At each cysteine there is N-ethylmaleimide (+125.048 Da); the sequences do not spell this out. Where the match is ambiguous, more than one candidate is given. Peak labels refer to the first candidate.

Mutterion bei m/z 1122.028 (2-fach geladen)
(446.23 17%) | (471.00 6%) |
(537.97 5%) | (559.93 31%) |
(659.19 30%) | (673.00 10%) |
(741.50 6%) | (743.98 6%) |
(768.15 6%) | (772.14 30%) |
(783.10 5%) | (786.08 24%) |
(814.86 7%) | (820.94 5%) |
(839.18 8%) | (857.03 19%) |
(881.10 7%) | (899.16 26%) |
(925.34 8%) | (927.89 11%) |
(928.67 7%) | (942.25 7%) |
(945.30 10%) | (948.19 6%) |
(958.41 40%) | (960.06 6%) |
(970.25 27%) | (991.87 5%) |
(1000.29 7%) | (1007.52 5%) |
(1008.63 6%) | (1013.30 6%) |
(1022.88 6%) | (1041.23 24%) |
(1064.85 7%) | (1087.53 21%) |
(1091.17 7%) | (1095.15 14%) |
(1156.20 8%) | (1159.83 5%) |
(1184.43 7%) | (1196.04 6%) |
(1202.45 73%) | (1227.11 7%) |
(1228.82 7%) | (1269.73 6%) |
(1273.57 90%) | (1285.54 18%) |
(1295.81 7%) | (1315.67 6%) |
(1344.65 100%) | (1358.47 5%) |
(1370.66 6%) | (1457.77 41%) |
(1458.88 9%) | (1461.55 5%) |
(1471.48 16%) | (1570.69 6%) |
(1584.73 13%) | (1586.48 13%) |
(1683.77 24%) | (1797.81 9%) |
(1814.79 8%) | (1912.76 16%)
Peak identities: {"y4": 446.23, "y5": 559.93, "y6": 659.19, "y7": 772.14, "y8": 958.41, "y9": 1087.53, "y10": 1202.45, "y11": 1273.57, "y12": 1344.65, "y12^2": 673.00, "y13": 1457.77, "y14": 1586.48, "y15": 1814.79, "b6": 786.08, "b7": 899.16, "b8": 970.25, "b9": 1041.23, "b10": 1156.20, "b11": 1285.54, "b12": 1471.48, "b13": 1584.73, "b14": 1683.77, "b15": 1797.81, "b16": 1912.76, "y10-H2O": 1184.43, "b6-H2O": 768.15, "a8": 942.25, "a9": 1013.30, "y13+i": 1458.88}
Hits:
1. IISDCEIAADEWLVNDPSK (almost certain)
Formula: C98H151N23O35S; Intensity explained: 75%; Bond coverage: 13 of 18; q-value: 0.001

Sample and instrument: The digest was prepared with trypsin. Instrument: Orbitrap Fusion Lumos, CID. Fragments were measured at unit resolution, so match them within 0.5 m/z.